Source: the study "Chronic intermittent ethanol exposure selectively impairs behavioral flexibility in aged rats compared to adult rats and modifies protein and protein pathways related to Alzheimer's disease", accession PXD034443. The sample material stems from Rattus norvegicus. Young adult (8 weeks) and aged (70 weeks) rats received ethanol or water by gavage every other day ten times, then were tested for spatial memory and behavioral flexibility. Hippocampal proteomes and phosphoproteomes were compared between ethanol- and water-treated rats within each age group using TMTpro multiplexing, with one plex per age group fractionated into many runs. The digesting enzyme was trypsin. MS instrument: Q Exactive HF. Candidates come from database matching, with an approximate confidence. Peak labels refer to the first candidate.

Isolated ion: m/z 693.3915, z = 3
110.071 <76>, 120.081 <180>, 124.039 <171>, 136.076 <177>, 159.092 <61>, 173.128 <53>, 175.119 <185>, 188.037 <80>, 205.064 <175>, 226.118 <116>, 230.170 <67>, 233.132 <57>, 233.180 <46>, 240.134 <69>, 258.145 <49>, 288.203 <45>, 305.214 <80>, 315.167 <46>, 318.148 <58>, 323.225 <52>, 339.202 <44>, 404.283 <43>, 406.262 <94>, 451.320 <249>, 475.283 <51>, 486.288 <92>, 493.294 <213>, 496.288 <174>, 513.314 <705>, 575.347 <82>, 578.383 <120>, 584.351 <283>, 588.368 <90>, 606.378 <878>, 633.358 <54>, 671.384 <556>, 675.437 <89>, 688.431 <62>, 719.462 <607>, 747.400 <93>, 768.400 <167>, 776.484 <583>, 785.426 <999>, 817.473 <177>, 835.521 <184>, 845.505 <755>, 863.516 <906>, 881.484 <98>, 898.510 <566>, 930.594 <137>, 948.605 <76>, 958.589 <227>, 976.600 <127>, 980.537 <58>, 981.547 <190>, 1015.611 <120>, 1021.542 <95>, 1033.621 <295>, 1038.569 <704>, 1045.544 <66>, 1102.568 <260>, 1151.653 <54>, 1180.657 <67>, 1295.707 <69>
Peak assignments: y7 (785.426), b6 (863.516), b3 (606.378), b6-H2O (845.505), y4 (513.314), y10-CH4SO (1038.569), b4 (719.462), b5 (776.484), y8 (898.510), y6 (671.384), b8 (1033.621), y5 (584.351), y10 (1102.568), b7-H2O (958.589), b2 (493.294), y9-CH4SO (981.547), y1 (175.119), a6 (835.521), int GM[Oxidation] (205.064), y4-NH3 (496.288), y7-NH3 (768.400), b7 (976.600), a3 (578.383), b8-H2O (1015.611), int PQ (226.118), y8-NH3 (881.484), b1 (406.262), b3-H2O (588.368), cleaved tag (305.214), a7 (948.605), y13-CH4SO (1295.707), int LGS-H2O (240.134), b9 (1180.657), y9 (1045.544), int IGM[Oxidation] (318.148), y11-CH4SO (1151.653), b2-H2O (475.283), int LGS (258.145), int LNS (315.167), y2 (288.203), int PQL (339.202)
Proposed peptide: [TMTpro]-TSLLGSIGM[Oxidation]LNSAPQLR
ID confidence: near certain
Molecular formula: C83[13C]7H157N23[15N]2O28S | Explained intensity: 83% | Backbone bonds with an ion: 15 of 16 | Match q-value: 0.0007 | Protein: WD repeat-containing protein 7 (Wdr7, Q9ERH3) | Taxon: Rattus norvegicus | Residues the ladder does not order: P14-Q15